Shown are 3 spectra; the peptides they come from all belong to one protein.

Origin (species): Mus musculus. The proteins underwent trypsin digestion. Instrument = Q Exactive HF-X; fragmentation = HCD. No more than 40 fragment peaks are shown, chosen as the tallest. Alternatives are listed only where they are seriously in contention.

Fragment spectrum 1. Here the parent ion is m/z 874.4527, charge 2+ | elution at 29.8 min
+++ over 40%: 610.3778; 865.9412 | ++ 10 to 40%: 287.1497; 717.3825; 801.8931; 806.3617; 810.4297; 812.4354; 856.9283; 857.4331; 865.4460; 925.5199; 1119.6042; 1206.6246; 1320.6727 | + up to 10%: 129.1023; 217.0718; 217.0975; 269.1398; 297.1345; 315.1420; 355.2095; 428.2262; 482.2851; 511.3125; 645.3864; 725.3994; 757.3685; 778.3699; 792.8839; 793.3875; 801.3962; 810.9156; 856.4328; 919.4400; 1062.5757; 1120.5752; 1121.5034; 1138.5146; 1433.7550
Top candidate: QWLNSGHISDVRHAK
Assignment confidence: firm, 99%
Annotated peaks: 865.94 = parent-NH3++ | 610.38 = y5 | 865.45 = parent-H2O++ | 812.44 = y7 | 287.15 = a2 | 801.89 = b14++ isotope | 810.43 = y14++ | 1320.67 = y12 | 717.38 = y13++ | 925.52 = y8 | 1119.60 = y10 | 806.36 = b7-NH3 | 1206.62 = y11 | 315.14 = b2 | 1121.50 = b10-NH3 | 801.40 = b14++ | 1433.76 = y13 | 1062.58 = y9 | 428.23 = b3 | 511.31 = y4 | 355.21 = y3 | 919.44 = b8-NH3 | 793.39 = b14-NH3++ isotope | 129.10 = y1-H2O | 792.88 = b14-NH3++ | 297.13 = b2-H2O | 725.40 = y6 | 757.37 = b13-NH3++ | 1138.51 = b10

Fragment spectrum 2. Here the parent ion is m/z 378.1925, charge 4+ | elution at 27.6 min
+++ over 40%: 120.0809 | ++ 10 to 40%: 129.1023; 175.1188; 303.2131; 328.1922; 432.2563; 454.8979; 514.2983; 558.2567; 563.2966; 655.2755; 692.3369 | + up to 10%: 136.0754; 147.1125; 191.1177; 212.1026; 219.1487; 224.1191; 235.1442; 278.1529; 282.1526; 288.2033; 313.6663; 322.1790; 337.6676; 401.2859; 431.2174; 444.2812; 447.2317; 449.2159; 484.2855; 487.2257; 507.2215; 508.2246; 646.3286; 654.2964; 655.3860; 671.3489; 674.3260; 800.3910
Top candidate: FADRSQLEMEKR
Assignment confidence: firm, 99%
Annotated peaks: 120.08 = imm(F) | 563.30 = y4 | 692.34 = y5 | 303.21 = y2 | 175.12 = y1 | 432.26 = y3 | 454.90 = y11+++ | 487.23 = internal-DRSQ | 674.33 = y5-H2O | 191.12 = a2 | 282.15 = y4++ | 431.22 = y10+++ | 337.67 = y5-H2O++ | 646.33 = y10++

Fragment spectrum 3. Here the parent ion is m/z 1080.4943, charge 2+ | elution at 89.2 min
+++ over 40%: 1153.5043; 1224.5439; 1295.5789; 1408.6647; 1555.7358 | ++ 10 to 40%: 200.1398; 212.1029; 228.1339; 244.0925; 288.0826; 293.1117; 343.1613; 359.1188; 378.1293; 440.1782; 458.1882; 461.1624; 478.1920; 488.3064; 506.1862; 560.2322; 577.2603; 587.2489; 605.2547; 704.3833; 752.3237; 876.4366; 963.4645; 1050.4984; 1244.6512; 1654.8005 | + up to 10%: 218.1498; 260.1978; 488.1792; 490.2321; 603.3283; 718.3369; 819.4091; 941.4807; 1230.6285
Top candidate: FDDGAVFLAACSSGDTDEVLK
Assignment confidence: firm, 99%
Annotated peaks: 1295.58 = y13 | 1224.54 = y12 | 1555.74 = y15 | 1408.66 = y14 | 1153.50 = y11 | 359.12 = internal-DDGA | 1050.50 = y10 | 506.19 = b5 | 244.09 = internal-DGA | 704.38 = y6 | 605.25 = b6 | 343.16 = internal-DGAV | 228.13 = internal-GAV | 963.46 = y9 | 876.44 = y8 | 488.31 = y4 | 1654.80 = y16 | 478.19 = a5 | 577.26 = y11++ | 288.08 = internal-DDG | 752.32 = b7 | 587.25 = b6-H2O | 378.13 = b3 | 260.20 = y2 | 603.33 = y5 | 819.41 = y7 | 488.18 = b5-H2O

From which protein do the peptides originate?
Protein phosphatase 1 regulatory subunit 12A (Ppp1r12a, Q9DBR7).

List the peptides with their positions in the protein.
FDDGAVFLAACSSGDTDEVLK (38-58), QWLNSGHISDVRHAK (183-197), FADRSQLEMEKR (973-984).

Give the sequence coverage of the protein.
48 of 1029 residues, which is 5%.